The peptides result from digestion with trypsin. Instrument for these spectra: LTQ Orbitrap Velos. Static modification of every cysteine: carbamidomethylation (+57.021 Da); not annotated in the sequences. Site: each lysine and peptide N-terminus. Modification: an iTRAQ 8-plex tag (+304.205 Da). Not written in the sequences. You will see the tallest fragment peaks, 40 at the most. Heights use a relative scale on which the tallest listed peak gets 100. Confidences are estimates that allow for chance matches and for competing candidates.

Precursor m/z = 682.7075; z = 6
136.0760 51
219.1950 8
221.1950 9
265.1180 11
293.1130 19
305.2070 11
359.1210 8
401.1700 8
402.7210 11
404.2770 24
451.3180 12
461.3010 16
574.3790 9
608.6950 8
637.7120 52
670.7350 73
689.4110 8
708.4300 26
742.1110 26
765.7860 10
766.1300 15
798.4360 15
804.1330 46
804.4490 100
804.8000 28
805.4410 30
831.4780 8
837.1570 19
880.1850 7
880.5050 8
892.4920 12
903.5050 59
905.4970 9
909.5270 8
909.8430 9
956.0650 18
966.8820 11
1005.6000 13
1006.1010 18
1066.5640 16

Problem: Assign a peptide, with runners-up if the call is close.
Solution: VGLDDVYEGNSEVDATIVSTEYDKKK
Confidence in the match: 0.99

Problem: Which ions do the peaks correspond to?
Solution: y1 +K = 451.3180 | y8++ = 956.0650 | y8+++ = 637.7120 | y9++ +V = 1005.6000 | y9+++ = 670.7350 | y10+++ +I = 708.4300 | y11+++ +T = 742.1110 | y12+++ +A = 765.7860 | y13+++ +D = 804.1330 | y14+++ +V = 837.1570 | b1 +V = 404.2770 | b2 +G = 461.3010 | b3 +L = 574.3790 | b4 +D = 689.4110 | b6 +DV = 903.5050 | b7 +Y = 1066.5640 | int YE-CO = 265.1180 | int YE = 293.1130 | imm(Y) = 136.0760 | y9++ isotope = 1006.1010

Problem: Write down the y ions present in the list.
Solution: y1, y8, y9, y10, y11, y12, y13 and y14.

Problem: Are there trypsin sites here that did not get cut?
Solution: Cleavage did not occur after K24 and K25; the total is 2.

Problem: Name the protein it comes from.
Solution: Large ribosomal subunit protein uL18 C-terminal eukaryotes domain-containing protein (PTTT1_LOCUS2792, A0A8J9RYD6), residues 112 to 137.

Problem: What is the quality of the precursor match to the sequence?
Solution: Calculation gives m/z 682.7078, hence an error of -0.5 ppm.